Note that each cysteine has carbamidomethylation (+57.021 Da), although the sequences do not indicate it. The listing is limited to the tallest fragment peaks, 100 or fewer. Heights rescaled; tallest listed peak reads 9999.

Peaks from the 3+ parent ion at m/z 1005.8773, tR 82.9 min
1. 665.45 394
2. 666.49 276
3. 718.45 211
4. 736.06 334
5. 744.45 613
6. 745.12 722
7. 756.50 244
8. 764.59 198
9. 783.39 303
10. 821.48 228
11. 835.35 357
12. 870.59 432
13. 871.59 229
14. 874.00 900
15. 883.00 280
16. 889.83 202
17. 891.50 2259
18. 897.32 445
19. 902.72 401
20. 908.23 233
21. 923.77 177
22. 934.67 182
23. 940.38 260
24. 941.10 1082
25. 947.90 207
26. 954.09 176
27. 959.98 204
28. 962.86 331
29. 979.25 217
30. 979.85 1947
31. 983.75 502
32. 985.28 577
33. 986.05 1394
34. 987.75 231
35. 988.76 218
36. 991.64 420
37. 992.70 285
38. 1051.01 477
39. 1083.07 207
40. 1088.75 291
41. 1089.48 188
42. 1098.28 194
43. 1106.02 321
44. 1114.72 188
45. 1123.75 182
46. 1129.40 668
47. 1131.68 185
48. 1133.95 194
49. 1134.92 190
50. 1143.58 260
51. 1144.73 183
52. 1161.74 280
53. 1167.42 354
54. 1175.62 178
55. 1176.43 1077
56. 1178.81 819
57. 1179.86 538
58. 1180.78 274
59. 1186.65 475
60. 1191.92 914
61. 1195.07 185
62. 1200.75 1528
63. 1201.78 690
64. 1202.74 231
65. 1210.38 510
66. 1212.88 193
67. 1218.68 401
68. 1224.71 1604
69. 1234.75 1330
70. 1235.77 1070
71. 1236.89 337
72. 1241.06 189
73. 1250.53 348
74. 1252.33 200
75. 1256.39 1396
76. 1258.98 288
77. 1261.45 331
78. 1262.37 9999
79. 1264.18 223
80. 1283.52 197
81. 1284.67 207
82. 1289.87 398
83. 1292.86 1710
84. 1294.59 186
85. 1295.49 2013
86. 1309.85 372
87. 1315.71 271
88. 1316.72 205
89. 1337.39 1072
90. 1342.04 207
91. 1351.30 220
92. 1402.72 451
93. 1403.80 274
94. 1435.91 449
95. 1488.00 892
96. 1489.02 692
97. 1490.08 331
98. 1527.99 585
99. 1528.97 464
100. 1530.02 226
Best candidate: LRSLFSSAENEPPVPLVGNWRPPQPVK as its M+1 isotope 20% / LRSLFSSAEN(+0.98)EPPVPLVGNWRPPQPVK 20% / LRSLFSSAENEPPVPLVGN(+0.98)WRPPQPVK 5%
Fragment matches, assuming the first:
- y(6), 665.45
- y(7), 821.48
- y(16)++, 891.50
- b(9), 991.64
- b(9) isotope, 992.70
- y(10), 1178.81
- y(10) isotope, 1179.86
- b(11), 1234.75
- b(11) isotope, 1235.77
- y(13), 1488.00
- y(13) isotope, 1489.02
- b(14), 1527.99
- b(14) isotope, 1528.97

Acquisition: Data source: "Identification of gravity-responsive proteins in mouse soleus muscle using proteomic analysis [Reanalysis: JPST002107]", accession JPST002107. Material from Mus musculus was analysed. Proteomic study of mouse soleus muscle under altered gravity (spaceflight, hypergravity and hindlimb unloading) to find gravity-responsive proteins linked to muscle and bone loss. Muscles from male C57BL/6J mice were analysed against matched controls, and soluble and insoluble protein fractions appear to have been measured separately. enzyme=trypsin. Instrument and fragmentation method: LTQ Orbitrap Elite, CID. Fragment tolerance: 0.5 m/z.